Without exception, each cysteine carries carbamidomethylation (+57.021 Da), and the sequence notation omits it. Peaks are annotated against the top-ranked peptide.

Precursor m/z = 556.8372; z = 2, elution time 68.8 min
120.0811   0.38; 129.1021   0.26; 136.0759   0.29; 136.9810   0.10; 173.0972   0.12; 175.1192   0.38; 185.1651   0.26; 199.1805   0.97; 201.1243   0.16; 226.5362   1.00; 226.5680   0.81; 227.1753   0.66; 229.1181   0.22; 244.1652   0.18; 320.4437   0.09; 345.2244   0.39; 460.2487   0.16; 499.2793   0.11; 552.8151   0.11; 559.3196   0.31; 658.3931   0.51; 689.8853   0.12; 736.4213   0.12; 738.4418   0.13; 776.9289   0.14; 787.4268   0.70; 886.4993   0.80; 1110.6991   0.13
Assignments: 175.12: y1 +R; 345.22: y3 +GI; 460.25: y4 +D; 559.32: y5 +V; 658.39: y6 +V; 787.43: y7 +E; 886.50: y8 +V; 227.18: b2 +LL; 199.18: a2; 201.12: int VE-CO; 229.12: int VE
Best match: LLVEVVDGIR - secure, 99%
Chemical formula: C50H89N13O15
Mass error: -0.2 ppm
Share of listed intensity explained: 55%
Backbone bonds with an ion: 7 of 9
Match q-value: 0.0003
Observed mass: 1111.660 Da

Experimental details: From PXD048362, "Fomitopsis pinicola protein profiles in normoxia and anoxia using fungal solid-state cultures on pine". Sample: Fomitopsis pinicola. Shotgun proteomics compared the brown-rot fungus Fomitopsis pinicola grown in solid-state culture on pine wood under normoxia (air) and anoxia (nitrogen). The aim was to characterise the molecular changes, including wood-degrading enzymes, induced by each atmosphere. The sample was digested using trypsin. The measurements were made on Orbitrap Exploris 480.